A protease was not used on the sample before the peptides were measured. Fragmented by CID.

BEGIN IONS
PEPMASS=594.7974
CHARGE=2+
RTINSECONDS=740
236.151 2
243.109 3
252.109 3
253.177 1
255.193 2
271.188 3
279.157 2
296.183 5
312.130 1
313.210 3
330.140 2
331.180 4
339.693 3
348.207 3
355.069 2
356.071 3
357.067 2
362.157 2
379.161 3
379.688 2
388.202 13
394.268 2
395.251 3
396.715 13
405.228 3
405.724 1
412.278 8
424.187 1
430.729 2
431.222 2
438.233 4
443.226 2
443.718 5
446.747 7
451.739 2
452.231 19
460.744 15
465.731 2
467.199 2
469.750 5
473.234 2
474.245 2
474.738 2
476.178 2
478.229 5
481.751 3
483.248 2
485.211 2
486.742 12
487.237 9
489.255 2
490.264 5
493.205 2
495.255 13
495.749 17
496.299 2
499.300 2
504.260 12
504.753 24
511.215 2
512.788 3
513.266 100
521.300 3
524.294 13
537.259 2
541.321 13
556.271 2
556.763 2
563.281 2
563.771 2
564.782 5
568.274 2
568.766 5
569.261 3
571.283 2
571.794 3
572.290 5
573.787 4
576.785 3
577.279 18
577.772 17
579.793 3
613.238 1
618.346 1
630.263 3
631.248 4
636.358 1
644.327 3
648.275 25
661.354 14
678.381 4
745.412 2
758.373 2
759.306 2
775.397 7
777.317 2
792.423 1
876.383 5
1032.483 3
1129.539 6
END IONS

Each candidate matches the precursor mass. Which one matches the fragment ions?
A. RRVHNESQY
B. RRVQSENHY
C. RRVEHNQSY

C; RRVEHNQSY. The counts of b and y ions that match are 8 for A, 6 for B and 14 for C.

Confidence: very high, 99%
Assignments:
m/z 511.215: y4
m/z 648.275: y5
m/z 777.317: y6
m/z 876.383: y7
m/z 1032.483: y8
m/z 313.210: b2
m/z 412.278: b3
m/z 541.321: b4
m/z 678.381: b5
m/z 339.693: b5++
m/z 792.423: b6
m/z 396.715: b6++
m/z 460.744: b7++
m/z 504.260: b8++
m/z 379.161: y3-H2O
m/z 493.205: y4-H2O
m/z 630.263: y5-H2O
m/z 631.248: y5-NH3
m/z 759.306: y6-H2O
m/z 296.183: b2-NH3
m/z 394.268: b3-H2O
m/z 395.251: b3-NH3
m/z 524.294: b4-NH3
m/z 661.354: b5-NH3
m/z 331.180: b5-NH3++
m/z 775.397: b6-NH3
m/z 388.202: b6-NH3++
m/z 451.739: b7-H2O++
m/z 452.231: b7-NH3++
m/z 495.255: b8-H2O++
m/z 495.749: b8-NH3++
m/z 312.130: NQS-H2O internal
m/z 330.140: NQS internal
m/z 467.199: HNQS internal